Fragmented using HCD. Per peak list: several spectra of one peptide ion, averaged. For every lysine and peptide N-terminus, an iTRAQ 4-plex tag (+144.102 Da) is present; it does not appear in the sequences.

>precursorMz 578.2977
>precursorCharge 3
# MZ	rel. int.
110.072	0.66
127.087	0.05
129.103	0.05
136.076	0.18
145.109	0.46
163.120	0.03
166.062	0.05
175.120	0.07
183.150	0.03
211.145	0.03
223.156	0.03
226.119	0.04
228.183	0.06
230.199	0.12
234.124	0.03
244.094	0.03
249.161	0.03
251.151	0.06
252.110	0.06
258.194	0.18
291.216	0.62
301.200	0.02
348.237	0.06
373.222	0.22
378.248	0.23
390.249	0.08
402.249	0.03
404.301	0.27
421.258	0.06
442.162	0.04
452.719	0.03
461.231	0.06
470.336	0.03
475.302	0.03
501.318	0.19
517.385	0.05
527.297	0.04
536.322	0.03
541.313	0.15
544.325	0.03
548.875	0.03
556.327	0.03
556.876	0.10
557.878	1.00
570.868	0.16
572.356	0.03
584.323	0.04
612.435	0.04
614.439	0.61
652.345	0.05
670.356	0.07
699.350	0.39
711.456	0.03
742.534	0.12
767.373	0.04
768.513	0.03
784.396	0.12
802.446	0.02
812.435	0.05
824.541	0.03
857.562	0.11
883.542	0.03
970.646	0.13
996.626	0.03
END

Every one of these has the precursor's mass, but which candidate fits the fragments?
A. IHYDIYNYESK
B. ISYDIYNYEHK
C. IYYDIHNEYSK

Answer: C
Ion types: b and y; matched: 5 for A, 2 for B and 11 for C.

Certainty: very strong
Fragment matches:
  110.07 imm(H)
  136.08 imm(Y)
  145.11 whole tag
  230.20 a1
  258.19 b1
  291.22 y1
  378.25 y2
  421.26 b2
  442.16 int. YYD
  452.72 y6-NH3²⁺
  461.23 y6²⁺
  541.31 y3
  556.33 a3
  584.32 b3
  652.35 y4-H2O
  670.36 y4
  699.35 b4
  767.37 y5-NH3
  784.40 y5
  812.44 b5